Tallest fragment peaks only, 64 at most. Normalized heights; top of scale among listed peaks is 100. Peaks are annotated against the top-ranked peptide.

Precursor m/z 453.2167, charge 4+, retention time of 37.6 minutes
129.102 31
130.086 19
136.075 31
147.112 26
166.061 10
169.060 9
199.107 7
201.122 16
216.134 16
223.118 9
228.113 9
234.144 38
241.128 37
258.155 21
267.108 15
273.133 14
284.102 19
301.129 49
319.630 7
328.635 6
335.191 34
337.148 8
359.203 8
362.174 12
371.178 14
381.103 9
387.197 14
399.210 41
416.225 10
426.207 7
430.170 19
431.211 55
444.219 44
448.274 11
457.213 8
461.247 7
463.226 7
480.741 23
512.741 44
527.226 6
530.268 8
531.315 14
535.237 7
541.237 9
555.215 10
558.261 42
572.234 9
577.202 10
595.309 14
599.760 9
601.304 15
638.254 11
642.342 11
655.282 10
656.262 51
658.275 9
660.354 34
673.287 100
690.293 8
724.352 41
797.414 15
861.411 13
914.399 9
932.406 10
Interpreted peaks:
- 673.287: b6
- 431.211: y7++
- 656.262: b6-NH3
- 301.129: internal YH
- 512.741: y8++
- 444.219: b4
- 558.261: b5
- 724.352: y6
- 399.210: y7-CH4SO++
- 234.144: y2
- 241.128: b2-NH3
- 335.191: y3
- 660.354: y6-CH4SO
- 136.075: Y immonium
- 129.102: y1-H2O
- 147.112: y1
- 480.741: y8-CH4SO++
- 258.155: b2
- 130.086: y1-NH3
- 430.170: internal YHE
- 216.134: y2-H2O
- 797.414: y7-CH4SO
- 267.108: internal HE
- 595.309: y5
- 273.133: internal YH-CO
- 531.315: y5-CH4SO
- 387.197: b3
- 861.411: y7
- 362.174: internal M(+15.99)IT
- 448.274: y4
- 577.202: internal YHEM(+15.99)
- 932.406: b8-NH3
- 655.282: b6-H2O
- 416.225: a4
- 541.237: b5-NH3
- 599.760: b10-NH3++
- 359.203: a3
- 337.148: b6++
- 457.213: internal REGN
- 530.268: a5
- 426.207: b4-H2O
- 535.237: b9-NH3++
- 328.635: b6-NH3++
- 527.226: internal HEM(+15.99)I
Top candidate: TREGNDLYHEM(+15.99)ITSK [high, 99%]
Error: +0.8 ppm; Explained intensity: 83%; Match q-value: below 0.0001; Measured neutral mass: 1808.838 Da; Order not fixed by the main ion series: T1-R2

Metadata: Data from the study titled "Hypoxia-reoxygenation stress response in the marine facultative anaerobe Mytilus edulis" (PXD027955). The sample under study is from Mytilus edulis. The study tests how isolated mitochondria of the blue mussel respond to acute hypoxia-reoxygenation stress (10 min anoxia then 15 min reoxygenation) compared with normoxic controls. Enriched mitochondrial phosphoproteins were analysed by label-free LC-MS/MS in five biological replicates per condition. Experimental condition: material: digestive gland mitochondria; extract: phosphoprotein enrichment; treatment: normoxic control. Enzyme: trypsin. The measurements were made on Q Exactive.